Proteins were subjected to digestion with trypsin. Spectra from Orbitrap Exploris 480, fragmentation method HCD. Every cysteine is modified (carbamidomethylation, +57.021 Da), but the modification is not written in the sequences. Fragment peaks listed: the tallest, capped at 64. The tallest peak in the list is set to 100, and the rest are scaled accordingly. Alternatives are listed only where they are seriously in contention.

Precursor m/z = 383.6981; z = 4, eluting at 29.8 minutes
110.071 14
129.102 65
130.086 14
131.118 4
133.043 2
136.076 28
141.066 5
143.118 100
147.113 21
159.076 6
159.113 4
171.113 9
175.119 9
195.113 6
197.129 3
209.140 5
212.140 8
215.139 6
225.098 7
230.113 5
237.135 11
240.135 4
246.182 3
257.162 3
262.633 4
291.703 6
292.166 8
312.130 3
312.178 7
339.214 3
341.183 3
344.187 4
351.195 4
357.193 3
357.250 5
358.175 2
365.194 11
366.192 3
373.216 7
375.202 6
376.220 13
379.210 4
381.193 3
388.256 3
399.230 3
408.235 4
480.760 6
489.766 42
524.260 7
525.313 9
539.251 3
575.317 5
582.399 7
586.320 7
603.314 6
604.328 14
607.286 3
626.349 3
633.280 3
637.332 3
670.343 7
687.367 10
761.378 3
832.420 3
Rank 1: KQAQESVKEEAER 90%
PTMs: none | Molecular formula: C62H106N20O25 | Matched intensity: 6% | Protein match: Small ribosomal subunit protein uS2 (rpsB, A0A857DI87) | Residues: 74-86 | Species: Dehalobacter restrictus | Precursor neutral mass: 1530.763 Da | Order taken from the database: K1-Q2, A3-V7, A11-E12
Peak assignments: {"y1": 175.119, "b2-NH3": 240.135, "b2": 257.162, "y3-H2O": 357.193, "y3-NH3": 358.175, "y3": 375.202, "y6++": 381.193, "y5": 633.280, "y6": 761.378}